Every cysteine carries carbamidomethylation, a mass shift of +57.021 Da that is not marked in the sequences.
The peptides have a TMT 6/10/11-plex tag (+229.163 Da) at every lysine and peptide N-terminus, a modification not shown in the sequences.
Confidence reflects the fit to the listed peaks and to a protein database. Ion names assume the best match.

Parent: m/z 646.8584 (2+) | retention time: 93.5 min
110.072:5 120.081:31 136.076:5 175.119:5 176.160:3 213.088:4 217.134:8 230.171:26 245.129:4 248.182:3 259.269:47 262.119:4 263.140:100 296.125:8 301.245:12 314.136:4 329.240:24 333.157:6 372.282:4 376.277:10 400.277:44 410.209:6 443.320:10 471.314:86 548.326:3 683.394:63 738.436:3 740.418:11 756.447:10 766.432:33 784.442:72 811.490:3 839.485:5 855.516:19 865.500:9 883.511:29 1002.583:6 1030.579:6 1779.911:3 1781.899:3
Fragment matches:
- 120.081: immonium F
- 213.088: int(PD)
- 230.171: whole tag
- 245.129: y2-H2O
- 263.140: y2
- 296.125: int(PDT-H2O)
- 301.245: a1
- 314.136: int(PDT)
- 329.240: b1
- 372.282: a2
- 400.277: b2
- 410.209: y3
- 443.320: a3
- 471.314: b3
- 683.394: b5
- 756.447: a6
- 766.432: b6-H2O
- 784.442: b6
- 855.516: a7
- 865.500: b7-H2O
- 883.511: b7
- 1002.583: a8
- 1030.579: b8
Match: VAAPDTVFPF (99%)
Modifications: only the fixed ones | Calculated mass: 1291.7015 Da | Error: +0.6 ppm | Matched intensity: 83% | Bonds covered: 7 of 9 | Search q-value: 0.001 | Source protein: Pyruvate dehydrogenase E1 component subunit beta (pdhB, P21882) | Residues: 292-301 | Protein's organism: Bacillus subtilis

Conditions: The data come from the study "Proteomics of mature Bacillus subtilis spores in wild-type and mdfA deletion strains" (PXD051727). This sample is of Bacillus subtilis PY79 origin. Recorded for this sample: strain: PY79; material: mature spores; extract: high pH reversed-phase peptide fraction; fraction: 4. The digesting enzyme was trypsin. MS used: Orbitrap Fusion.